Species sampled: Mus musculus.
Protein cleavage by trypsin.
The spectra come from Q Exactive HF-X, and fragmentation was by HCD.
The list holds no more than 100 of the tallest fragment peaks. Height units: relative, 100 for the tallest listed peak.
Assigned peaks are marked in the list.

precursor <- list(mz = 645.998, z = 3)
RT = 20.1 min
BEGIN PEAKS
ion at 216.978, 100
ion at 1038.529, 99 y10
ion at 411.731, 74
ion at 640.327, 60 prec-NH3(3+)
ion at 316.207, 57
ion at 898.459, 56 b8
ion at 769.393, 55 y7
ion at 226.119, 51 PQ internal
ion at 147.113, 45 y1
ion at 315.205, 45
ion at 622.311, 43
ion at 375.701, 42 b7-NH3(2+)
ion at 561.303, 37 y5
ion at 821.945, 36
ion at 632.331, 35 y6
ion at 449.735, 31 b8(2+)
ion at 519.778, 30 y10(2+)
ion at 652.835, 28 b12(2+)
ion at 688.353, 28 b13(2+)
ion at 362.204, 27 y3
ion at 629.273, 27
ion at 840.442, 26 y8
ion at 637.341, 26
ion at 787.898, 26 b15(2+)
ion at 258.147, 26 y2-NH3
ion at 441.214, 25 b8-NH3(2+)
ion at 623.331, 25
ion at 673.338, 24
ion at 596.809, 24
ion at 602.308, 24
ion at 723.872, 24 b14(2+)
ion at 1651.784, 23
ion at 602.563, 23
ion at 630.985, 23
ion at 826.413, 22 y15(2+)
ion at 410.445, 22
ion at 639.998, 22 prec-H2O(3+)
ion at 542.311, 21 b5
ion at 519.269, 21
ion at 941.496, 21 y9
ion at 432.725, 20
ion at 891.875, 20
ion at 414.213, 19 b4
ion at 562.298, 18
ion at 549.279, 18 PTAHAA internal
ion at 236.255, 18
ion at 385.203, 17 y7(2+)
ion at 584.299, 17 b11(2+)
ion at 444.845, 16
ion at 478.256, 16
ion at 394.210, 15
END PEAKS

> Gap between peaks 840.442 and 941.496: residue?
The residue matching the gap of 101.054 is threonine (T), residue mass 101.048.

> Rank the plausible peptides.
GAREKPQMPTAHAAQSQK - 0.99

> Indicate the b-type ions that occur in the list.
b4, b5, b8, b11, b12, b13, b14 and b15.

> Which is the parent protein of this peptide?
Ubiquitin-associated protein 2 (Ubap2, Q91VX2), residues 12 to 29.